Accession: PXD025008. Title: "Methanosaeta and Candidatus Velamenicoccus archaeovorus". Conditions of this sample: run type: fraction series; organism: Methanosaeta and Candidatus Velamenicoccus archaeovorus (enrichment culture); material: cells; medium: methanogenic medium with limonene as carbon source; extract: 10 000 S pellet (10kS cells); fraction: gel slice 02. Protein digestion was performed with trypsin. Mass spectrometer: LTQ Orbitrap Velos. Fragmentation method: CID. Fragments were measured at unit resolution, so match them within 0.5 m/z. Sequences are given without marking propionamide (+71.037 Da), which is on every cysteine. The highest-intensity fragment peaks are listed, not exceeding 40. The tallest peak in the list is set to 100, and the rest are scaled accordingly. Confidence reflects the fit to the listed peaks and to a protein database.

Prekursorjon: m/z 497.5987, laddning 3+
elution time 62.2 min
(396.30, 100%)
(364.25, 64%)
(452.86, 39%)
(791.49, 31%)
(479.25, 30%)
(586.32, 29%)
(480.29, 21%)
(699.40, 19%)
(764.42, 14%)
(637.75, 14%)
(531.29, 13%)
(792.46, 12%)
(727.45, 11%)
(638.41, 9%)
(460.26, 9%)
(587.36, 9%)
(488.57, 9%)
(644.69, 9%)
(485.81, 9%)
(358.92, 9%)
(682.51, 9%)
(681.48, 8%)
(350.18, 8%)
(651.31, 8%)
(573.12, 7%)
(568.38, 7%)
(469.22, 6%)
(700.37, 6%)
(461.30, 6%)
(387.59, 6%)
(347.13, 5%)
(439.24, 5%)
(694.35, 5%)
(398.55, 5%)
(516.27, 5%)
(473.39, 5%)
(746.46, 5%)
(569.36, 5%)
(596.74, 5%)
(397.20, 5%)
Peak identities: 350.18: b6^2, 396.30: y6^2, 452.86: y7^2, 473.39: b4, 531.29: y4, 568.38: b5-H2O, 586.32: b5, 587.36: b5 M+1, 637.75: y10^2, 694.35: y5, 699.40: b6, 700.37: b6 M+1, 791.49: y6, 792.46: y6 M+1
Proposed peptide: NTWAILPYNIER at M+1
Confidence: 0.90
Alternatives: -
Formula: C69H104N18O19; Theoretical neutral mass: 1488.7725 Da; Bond coverage: 6 of 11; Order taken from the database: N1-T2, W3-A4, N9-R12